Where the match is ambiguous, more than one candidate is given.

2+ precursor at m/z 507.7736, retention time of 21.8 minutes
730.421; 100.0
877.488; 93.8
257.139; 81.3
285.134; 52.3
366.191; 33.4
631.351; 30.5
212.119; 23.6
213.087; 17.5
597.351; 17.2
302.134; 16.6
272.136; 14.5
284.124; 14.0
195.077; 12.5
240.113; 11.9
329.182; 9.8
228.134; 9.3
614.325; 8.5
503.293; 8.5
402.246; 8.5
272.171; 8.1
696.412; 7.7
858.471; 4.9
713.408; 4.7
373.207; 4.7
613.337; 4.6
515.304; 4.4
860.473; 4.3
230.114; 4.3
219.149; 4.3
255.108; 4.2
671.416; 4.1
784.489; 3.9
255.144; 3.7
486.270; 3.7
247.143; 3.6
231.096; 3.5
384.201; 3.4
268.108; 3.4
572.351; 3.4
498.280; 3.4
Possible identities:
#1 HFVQTLNR	0.90
PTMs: none | Formula: C45H71N15O12 | Calculated monoisotopic mass: 1013.5407 Da | Mass error: -7.9 ppm | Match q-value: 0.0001 | Measured neutral mass: 1013.533 Da | Residues the ladder does not order: L6-R8
Marked peaks: 219.149 [internal FV-CO] | 228.134 [internal VQ] | 230.114 [internal QT] | 247.143 [internal FV] | 257.139 [a2] | 272.136 [y2-NH3] | 285.134 [b2] | 329.182 [internal VQT] | 366.191 [b3-H2O] | 384.201 [b3] | 402.246 [y3] | 486.270 [y4-NH3] | 503.293 [y4] | 613.337 [y5-H2O] | 614.325 [y5-NH3] | 631.351 [y5] | 730.421 [y6] | 877.488 [y7]

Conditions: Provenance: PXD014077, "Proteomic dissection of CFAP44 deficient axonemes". The biological material was derived from Leishmania mexicana MHOM/GT/2001/U1103. Sample conditions: strain: MHOM/GT/2001/U1103 Cas9 T7; material: flagellar skeletons (axonemes) of promastigotes; genotype: parental (Cas9 T7); extract: detergent- and salt-insoluble flagellar skeleton fraction. The peptides result from digestion with trypsin. Fragmentation was carried out by HCD, with Q Exactive as the instrument.